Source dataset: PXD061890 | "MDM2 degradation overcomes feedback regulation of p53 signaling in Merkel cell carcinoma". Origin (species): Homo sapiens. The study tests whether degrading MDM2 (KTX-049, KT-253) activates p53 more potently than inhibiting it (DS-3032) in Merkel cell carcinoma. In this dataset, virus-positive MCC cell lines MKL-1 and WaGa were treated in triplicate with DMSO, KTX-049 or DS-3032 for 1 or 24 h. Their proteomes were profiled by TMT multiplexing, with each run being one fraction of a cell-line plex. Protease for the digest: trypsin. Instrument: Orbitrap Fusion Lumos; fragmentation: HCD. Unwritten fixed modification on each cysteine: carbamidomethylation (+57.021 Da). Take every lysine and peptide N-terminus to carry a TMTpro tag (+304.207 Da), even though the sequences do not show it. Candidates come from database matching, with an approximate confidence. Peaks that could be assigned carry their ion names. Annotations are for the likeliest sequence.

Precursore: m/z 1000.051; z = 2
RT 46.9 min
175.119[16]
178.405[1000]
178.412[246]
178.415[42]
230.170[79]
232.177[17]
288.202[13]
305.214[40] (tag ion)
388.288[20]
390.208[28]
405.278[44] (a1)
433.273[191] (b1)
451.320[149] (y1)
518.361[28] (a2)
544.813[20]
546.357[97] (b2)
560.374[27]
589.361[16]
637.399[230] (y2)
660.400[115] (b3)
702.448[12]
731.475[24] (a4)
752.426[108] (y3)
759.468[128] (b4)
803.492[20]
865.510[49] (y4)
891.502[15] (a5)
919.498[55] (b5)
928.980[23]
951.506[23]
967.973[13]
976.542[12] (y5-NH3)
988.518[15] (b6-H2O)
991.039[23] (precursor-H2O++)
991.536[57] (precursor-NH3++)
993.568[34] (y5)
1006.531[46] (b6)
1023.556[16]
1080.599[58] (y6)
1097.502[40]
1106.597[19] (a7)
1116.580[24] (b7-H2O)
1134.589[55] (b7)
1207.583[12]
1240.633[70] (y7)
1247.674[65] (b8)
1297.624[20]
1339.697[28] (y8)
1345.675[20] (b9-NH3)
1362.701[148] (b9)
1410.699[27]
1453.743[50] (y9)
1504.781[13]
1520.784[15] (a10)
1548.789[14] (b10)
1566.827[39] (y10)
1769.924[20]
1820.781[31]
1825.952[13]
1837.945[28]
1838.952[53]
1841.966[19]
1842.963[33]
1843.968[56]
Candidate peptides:
1. QINVCSQLDWK: near certain
PTMs: only the fixed ones; Calculated mass: 1998.0854 Da; Explained intensity: 51%; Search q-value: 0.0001; From protein: Nuclear pore complex protein Nup98-Nup96 (NUP98, P52948); Species: Homo sapiens; Observed mass: 1998.087 Da; Stretches of unproven order: none